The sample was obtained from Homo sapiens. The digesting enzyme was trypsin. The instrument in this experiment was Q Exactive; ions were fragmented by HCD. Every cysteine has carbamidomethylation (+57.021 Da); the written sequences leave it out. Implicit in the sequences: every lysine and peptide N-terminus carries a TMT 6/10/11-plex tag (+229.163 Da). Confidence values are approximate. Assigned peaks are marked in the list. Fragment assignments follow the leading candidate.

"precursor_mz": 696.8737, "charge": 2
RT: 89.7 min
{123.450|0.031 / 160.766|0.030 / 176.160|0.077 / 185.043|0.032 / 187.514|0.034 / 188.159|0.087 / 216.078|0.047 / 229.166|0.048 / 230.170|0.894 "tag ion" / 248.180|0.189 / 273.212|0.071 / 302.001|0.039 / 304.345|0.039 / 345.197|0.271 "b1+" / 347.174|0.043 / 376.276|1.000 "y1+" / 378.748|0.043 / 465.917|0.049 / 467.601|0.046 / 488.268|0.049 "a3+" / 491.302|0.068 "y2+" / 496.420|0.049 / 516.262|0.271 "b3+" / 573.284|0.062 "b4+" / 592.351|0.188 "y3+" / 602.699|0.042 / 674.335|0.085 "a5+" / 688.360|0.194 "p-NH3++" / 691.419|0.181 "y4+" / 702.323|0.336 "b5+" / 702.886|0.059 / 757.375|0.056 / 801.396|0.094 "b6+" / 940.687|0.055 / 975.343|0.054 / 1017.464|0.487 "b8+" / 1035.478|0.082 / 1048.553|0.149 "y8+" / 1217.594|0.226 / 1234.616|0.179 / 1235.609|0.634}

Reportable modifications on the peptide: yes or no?
Negative.

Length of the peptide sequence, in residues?
It has 9 residues.

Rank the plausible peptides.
{"DGNGEVTDK": 0.99}

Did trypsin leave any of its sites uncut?
No missed cleavages.

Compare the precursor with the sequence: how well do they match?
The computed m/z is 696.8722; the error is therefore +2.2 ppm.

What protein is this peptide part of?
Desmoglein-2 (DSG2, Q14126), residues 243 to 251.

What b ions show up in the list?
b1, b3, b4, b5, b6 and b8.